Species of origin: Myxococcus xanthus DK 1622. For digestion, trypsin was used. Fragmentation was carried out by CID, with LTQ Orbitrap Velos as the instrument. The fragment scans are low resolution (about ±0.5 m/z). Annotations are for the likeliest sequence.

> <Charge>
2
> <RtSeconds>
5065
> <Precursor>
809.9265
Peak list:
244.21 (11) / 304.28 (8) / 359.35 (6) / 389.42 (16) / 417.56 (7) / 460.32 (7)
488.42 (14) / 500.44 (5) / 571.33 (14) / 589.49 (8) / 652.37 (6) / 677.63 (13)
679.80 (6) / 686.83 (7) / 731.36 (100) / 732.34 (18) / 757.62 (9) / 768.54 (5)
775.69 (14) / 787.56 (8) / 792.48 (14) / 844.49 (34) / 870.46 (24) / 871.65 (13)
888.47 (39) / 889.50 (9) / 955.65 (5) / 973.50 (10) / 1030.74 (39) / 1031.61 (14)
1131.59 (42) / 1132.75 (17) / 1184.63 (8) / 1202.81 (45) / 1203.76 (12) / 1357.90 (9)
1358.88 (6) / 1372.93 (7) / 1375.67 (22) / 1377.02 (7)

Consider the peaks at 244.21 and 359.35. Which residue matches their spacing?
gap=115.14; residue=aspartate (D); residue mass=115.03

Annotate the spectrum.
244.21 y2 +PK | 359.35 y3 +D | 731.36 y6 +PFQ | 844.49 y7 +L | 973.50 y8 +E | 1030.74 y9 +G | 1131.59 y10 +T | 1202.81 y11 +A | 1372.93 y13 +GL | 686.83 y13++ | 304.28 b3 +FVG | 488.42 b5 +LA | 589.49 b6 +T | 888.47 b9 +GEL | 1375.67 b13 | 955.65 y8-H2O | 1184.63 y11-H2O | 571.33 b6-H2O | 870.46 b9-H2O | 389.42 a4 | 460.32 a5 | 732.34 y6 iso1 | 871.65 b9-H2O iso1 | 889.50 b9 iso1 | 1031.61 y9 iso1 | 1132.75 y10 iso1 | 1203.76 y11 iso1

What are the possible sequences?
FVGLATGELPFQDPK
Confidence: almost certain, 99%
Not ruled out: none close

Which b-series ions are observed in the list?
b3, b5, b6, b9 and b13.

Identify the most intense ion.
The ion y6 gives the peak at m/z 731.36; it corresponds to the last 6 residues (PFQDPK), charge 1+.

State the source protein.
Peptidyl-prolyl cis-trans isomerase (MXAN_3764, Q1D5X7), residues 55 to 69.